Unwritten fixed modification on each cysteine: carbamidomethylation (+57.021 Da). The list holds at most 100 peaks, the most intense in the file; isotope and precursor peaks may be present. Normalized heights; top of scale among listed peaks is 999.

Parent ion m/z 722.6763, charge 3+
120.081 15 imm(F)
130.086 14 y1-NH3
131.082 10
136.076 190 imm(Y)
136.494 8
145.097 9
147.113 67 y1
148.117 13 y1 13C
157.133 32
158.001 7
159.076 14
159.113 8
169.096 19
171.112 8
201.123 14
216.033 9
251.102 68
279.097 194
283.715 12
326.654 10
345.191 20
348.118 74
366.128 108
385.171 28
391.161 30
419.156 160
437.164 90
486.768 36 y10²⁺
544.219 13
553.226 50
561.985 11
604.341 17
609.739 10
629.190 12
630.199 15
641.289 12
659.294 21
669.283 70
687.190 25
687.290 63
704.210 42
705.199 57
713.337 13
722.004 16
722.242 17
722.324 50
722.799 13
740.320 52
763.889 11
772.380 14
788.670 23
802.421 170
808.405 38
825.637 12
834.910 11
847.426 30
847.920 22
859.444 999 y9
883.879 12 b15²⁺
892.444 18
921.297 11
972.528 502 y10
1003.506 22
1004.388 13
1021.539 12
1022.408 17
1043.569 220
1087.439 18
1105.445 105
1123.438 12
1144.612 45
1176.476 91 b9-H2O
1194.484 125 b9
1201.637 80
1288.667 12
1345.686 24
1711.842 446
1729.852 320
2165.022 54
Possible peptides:
1) YLEQCEHSFLPSTSSGVPK (about even, 60%)
2) another sequence or form (about even, 40%)

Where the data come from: This sample is of Mus musculus origin. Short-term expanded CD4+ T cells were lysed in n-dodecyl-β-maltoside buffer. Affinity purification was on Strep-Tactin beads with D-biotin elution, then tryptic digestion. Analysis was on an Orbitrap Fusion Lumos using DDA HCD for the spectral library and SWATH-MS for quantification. Recorded for this sample: material: CD4+ effector T cells; extract: Strep-Tactin affinity purification of PD-1 complexes. The proteins underwent trypsin digestion. Recorded on Orbitrap Fusion Lumos. Processing: isotope clusters collapsed and converted to charge 1; other peaks left as measured.